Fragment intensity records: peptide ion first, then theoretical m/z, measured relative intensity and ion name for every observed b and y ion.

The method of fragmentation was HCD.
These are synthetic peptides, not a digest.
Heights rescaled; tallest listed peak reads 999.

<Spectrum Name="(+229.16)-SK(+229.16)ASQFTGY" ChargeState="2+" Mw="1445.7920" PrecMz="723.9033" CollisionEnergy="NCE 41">
<data>
  <pt mz="182.081" intensity="200" ann="y1"/>
  <pt mz="239.103" intensity="140" ann="y2"/>
  <pt mz="317.202" intensity="110" ann="b1"/>
  <pt mz="340.150" intensity="30" ann="y3"/>
  <pt mz="416.768" intensity="490" ann="b4 2+"/>
  <pt mz="480.798" intensity="999" ann="b5 2+"/>
  <pt mz="554.332" intensity="300" ann="b6 2+"/>
  <pt mz="604.856" intensity="90" ann="b7 2+"/>
  <pt mz="633.366" intensity="50" ann="b8 2+"/>
  <pt mz="674.460" intensity="80" ann="b2"/>
  <pt mz="745.497" intensity="70" ann="b3"/>
  <pt mz="832.529" intensity="90" ann="b4"/>
  <pt mz="960.588" intensity="110" ann="b5"/>
  <pt mz="1107.656" intensity="20" ann="b6"/>
  <pt mz="1130.604" intensity="20" ann="y8"/>
</data>
</Spectrum>

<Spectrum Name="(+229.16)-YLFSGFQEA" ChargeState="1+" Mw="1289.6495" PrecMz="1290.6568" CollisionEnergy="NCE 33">
<data>
  <pt mz="347.156" intensity="30" ann="y3"/>
  <pt mz="393.234" intensity="999" ann="b1"/>
  <pt mz="506.318" intensity="989" ann="b2"/>
  <pt mz="638.278" intensity="10" ann="y6"/>
  <pt mz="653.386" intensity="689" ann="b3"/>
  <pt mz="740.418" intensity="420" ann="b4"/>
  <pt mz="785.346" intensity="10" ann="y7"/>
  <pt mz="797.440" intensity="400" ann="b5"/>
  <pt mz="898.430" intensity="10" ann="y8"/>
  <pt mz="944.508" intensity="300" ann="b6"/>
  <pt mz="1072.567" intensity="250" ann="b7"/>
  <pt mz="1201.609" intensity="180" ann="b8"/>
</data>
</Spectrum>

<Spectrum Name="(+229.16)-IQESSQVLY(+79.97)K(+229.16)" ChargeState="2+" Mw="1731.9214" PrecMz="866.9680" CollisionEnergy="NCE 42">
<data>
  <pt mz="343.254" intensity="999" ann="b1"/>
  <pt mz="376.276" intensity="859" ann="y1"/>
  <pt mz="471.313" intensity="649" ann="b2"/>
  <pt mz="600.355" intensity="529" ann="b3"/>
  <pt mz="619.305" intensity="440" ann="y2"/>
  <pt mz="687.387" intensity="290" ann="b4"/>
  <pt mz="732.389" intensity="430" ann="y3"/>
  <pt mz="774.419" intensity="230" ann="b5"/>
  <pt mz="831.458" intensity="180" ann="y4"/>
  <pt mz="902.478" intensity="629" ann="b6"/>
  <pt mz="1001.547" intensity="310" ann="b7"/>
  <pt mz="1046.548" intensity="70" ann="y6"/>
  <pt mz="1114.631" intensity="170" ann="b8"/>
  <pt mz="1133.581" intensity="80" ann="y7"/>
  <pt mz="1357.660" intensity="30" ann="b9"/>
</data>
</Spectrum>

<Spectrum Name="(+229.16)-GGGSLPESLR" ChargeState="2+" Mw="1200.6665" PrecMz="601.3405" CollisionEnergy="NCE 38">
<data>
  <pt mz="175.119" intensity="999" ann="y1"/>
  <pt mz="287.192" intensity="120" ann="b1"/>
  <pt mz="288.203" intensity="100" ann="y2"/>
  <pt mz="344.213" intensity="60" ann="b2"/>
  <pt mz="375.235" intensity="649" ann="y3"/>
  <pt mz="401.235" intensity="90" ann="b3"/>
  <pt mz="458.248" intensity="10" ann="y9 2+"/>
  <pt mz="488.267" intensity="589" ann="b4"/>
  <pt mz="504.278" intensity="20" ann="y4"/>
  <pt mz="698.403" intensity="30" ann="b6"/>
  <pt mz="714.414" intensity="60" ann="y6"/>
  <pt mz="801.446" intensity="30" ann="y7"/>
  <pt mz="827.446" intensity="360" ann="b7"/>
  <pt mz="858.468" intensity="40" ann="y8"/>
  <pt mz="914.478" intensity="220" ann="b8"/>
  <pt mz="915.489" intensity="160" ann="y9"/>
  <pt mz="1027.562" intensity="120" ann="b9"/>
</data>
</Spectrum>

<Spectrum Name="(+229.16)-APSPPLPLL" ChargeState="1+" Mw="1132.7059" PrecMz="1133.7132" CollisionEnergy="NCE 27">
<data>
  <pt mz="301.207" intensity="170" ann="b1"/>
  <pt mz="342.239" intensity="40" ann="y3"/>
  <pt mz="398.260" intensity="30" ann="b2"/>
  <pt mz="485.292" intensity="290" ann="b3"/>
  <pt mz="582.345" intensity="10" ann="b4"/>
  <pt mz="649.428" intensity="999" ann="y6"/>
  <pt mz="679.398" intensity="10" ann="b5"/>
  <pt mz="736.460" intensity="30" ann="y7"/>
  <pt mz="792.482" intensity="789" ann="b6"/>
  <pt mz="833.513" intensity="599" ann="y8"/>
  <pt mz="1002.619" intensity="220" ann="b8"/>
</data>
</Spectrum>

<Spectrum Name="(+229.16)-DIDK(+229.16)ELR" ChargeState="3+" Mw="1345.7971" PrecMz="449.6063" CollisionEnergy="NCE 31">
<data>
  <pt mz="175.119" intensity="250" ann="y1"/>
  <pt mz="288.203" intensity="549" ann="y2"/>
  <pt mz="345.197" intensity="90" ann="b1"/>
  <pt mz="387.755" intensity="260" ann="y4 2+"/>
  <pt mz="445.269" intensity="20" ann="y5 2+"/>
  <pt mz="458.281" intensity="30" ann="b2"/>
  <pt mz="465.787" intensity="170" ann="b4 2+"/>
  <pt mz="501.811" intensity="130" ann="y6 2+"/>
  <pt mz="530.308" intensity="999" ann="b5 2+"/>
  <pt mz="573.308" intensity="180" ann="b3"/>
  <pt mz="586.850" intensity="210" ann="b6 2+"/>
</data>
</Spectrum>

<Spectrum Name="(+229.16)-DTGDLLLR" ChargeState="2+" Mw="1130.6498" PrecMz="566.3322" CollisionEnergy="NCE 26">
<data>
  <pt mz="175.119" intensity="390" ann="y1"/>
  <pt mz="288.203" intensity="20" ann="y2"/>
  <pt mz="345.197" intensity="140" ann="b1"/>
  <pt mz="401.287" intensity="10" ann="y3"/>
  <pt mz="446.245" intensity="30" ann="b2"/>
  <pt mz="514.371" intensity="899" ann="y4"/>
  <pt mz="618.293" intensity="999" ann="b4"/>
  <pt mz="686.420" intensity="30" ann="y6"/>
  <pt mz="731.377" intensity="180" ann="b5"/>
  <pt mz="787.467" intensity="150" ann="y7"/>
  <pt mz="844.461" intensity="400" ann="b6"/>
  <pt mz="957.545" intensity="320" ann="b7"/>
</data>
</Spectrum>

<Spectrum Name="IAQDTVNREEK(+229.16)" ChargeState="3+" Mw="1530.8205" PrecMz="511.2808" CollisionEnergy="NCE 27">
<data>
  <pt mz="185.128" intensity="200" ann="b2"/>
  <pt mz="313.187" intensity="40" ann="b3"/>
  <pt mz="376.276" intensity="50" ann="y1"/>
  <pt mz="395.735" intensity="30" ann="y4 2+"/>
  <pt mz="428.214" intensity="20" ann="b4"/>
  <pt mz="452.756" intensity="120" ann="y5 2+"/>
  <pt mz="502.290" intensity="100" ann="y6 2+"/>
  <pt mz="552.814" intensity="210" ann="y7 2+"/>
  <pt mz="610.328" intensity="589" ann="y8 2+"/>
  <pt mz="674.357" intensity="999" ann="y9 2+"/>
  <pt mz="709.875" intensity="799" ann="y10 2+"/>
</data>
</Spectrum>

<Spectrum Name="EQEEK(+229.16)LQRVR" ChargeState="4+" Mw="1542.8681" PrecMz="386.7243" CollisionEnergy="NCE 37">
<data>
  <pt mz="175.119" intensity="999" ann="y1"/>
  <pt mz="215.648" intensity="50" ann="y3 2+"/>
  <pt mz="274.187" intensity="220" ann="y2"/>
  <pt mz="279.677" intensity="160" ann="y4 2+"/>
  <pt mz="336.219" intensity="629" ann="y5 2+"/>
  <pt mz="343.568" intensity="639" ann="y6 3+"/>
  <pt mz="386.582" intensity="559" ann="y7 3+"/>
  <pt mz="429.596" intensity="859" ann="y8 3+"/>
  <pt mz="457.259" intensity="50" ann="b9 3+"/>
  <pt mz="472.282" intensity="50" ann="y9 3+"/>
</data>
</Spectrum>

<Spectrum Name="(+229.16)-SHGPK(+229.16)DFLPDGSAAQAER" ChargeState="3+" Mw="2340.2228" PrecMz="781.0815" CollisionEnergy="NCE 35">
<data>
  <pt mz="175.119" intensity="509" ann="y1"/>
  <pt mz="304.162" intensity="20" ann="y2"/>
  <pt mz="317.202" intensity="230" ann="b1"/>
  <pt mz="375.199" intensity="50" ann="y3"/>
  <pt mz="454.261" intensity="180" ann="b2"/>
  <pt mz="483.300" intensity="60" ann="b5 2+"/>
  <pt mz="501.236" intensity="20" ann="y10 2+"/>
  <pt mz="503.257" intensity="50" ann="y4"/>
  <pt mz="511.283" intensity="140" ann="b3"/>
  <pt mz="540.814" intensity="999" ann="b6 2+"/>
  <pt mz="574.294" intensity="80" ann="y5"/>
  <pt mz="614.348" intensity="300" ann="b7 2+"/>
  <pt mz="645.331" intensity="50" ann="y6"/>
  <pt mz="670.890" intensity="330" ann="b8 2+"/>
  <pt mz="719.416" intensity="30" ann="b9 2+"/>
  <pt mz="732.363" intensity="30" ann="y7"/>
  <pt mz="776.930" intensity="140" ann="b10 2+"/>
  <pt mz="789.385" intensity="859" ann="y8"/>
  <pt mz="805.441" intensity="40" ann="b11 2+"/>
  <pt mz="848.957" intensity="40" ann="b12 2+"/>
  <pt mz="884.475" intensity="60" ann="b13 2+"/>
  <pt mz="904.412" intensity="160" ann="y9"/>
  <pt mz="915.981" intensity="100" ann="y15 2+"/>
  <pt mz="919.994" intensity="70" ann="b14 2+"/>
  <pt mz="944.492" intensity="160" ann="y16 2+"/>
  <pt mz="1001.465" intensity="849" ann="y10"/>
  <pt mz="1013.021" intensity="70" ann="y17 2+"/>
  <pt mz="1080.620" intensity="50" ann="b6"/>
  <pt mz="1084.063" intensity="100" ann="b17 2+"/>
  <pt mz="1114.549" intensity="110" ann="y11"/>
  <pt mz="1227.689" intensity="30" ann="b7"/>
  <pt mz="1261.617" intensity="290" ann="y12"/>
  <pt mz="1376.644" intensity="60" ann="y13"/>
</data>
</Spectrum>

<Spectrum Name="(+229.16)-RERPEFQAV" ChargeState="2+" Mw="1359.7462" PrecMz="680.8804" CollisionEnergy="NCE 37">
<data>
  <pt mz="189.123" intensity="125" ann="y2"/>
  <pt mz="386.271" intensity="375" ann="b1"/>
  <pt mz="449.259" intensity="999" ann="b5 2+"/>
  <pt mz="515.314" intensity="250" ann="b2"/>
  <pt mz="522.793" intensity="375" ann="b6 2+"/>
  <pt mz="586.822" intensity="624" ann="b7 2+"/>
  <pt mz="622.341" intensity="500" ann="b8 2+"/>
  <pt mz="671.415" intensity="250" ann="b3"/>
  <pt mz="690.346" intensity="250" ann="y6"/>
  <pt mz="846.447" intensity="250" ann="y7"/>
  <pt mz="975.489" intensity="250" ann="y8"/>
</data>
</Spectrum>

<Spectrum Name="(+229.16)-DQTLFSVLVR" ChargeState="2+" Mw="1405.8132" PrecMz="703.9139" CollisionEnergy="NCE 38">
<data>
  <pt mz="175.119" intensity="999" ann="y1"/>
  <pt mz="274.187" intensity="80" ann="y2"/>
  <pt mz="345.197" intensity="609" ann="b1"/>
  <pt mz="387.271" intensity="90" ann="y3"/>
  <pt mz="473.256" intensity="190" ann="b2"/>
  <pt mz="486.340" intensity="50" ann="y4"/>
  <pt mz="573.372" intensity="100" ann="y5"/>
  <pt mz="574.303" intensity="280" ann="b3"/>
  <pt mz="687.387" intensity="490" ann="b4"/>
  <pt mz="720.440" intensity="150" ann="y6"/>
  <pt mz="833.524" intensity="110" ann="y7"/>
  <pt mz="834.456" intensity="210" ann="b5"/>
  <pt mz="921.488" intensity="350" ann="b6"/>
  <pt mz="934.572" intensity="130" ann="y8"/>
  <pt mz="1020.556" intensity="210" ann="b7"/>
  <pt mz="1062.631" intensity="290" ann="y9"/>
  <pt mz="1133.640" intensity="150" ann="b8"/>
  <pt mz="1232.709" intensity="60" ann="b9"/>
</data>
</Spectrum>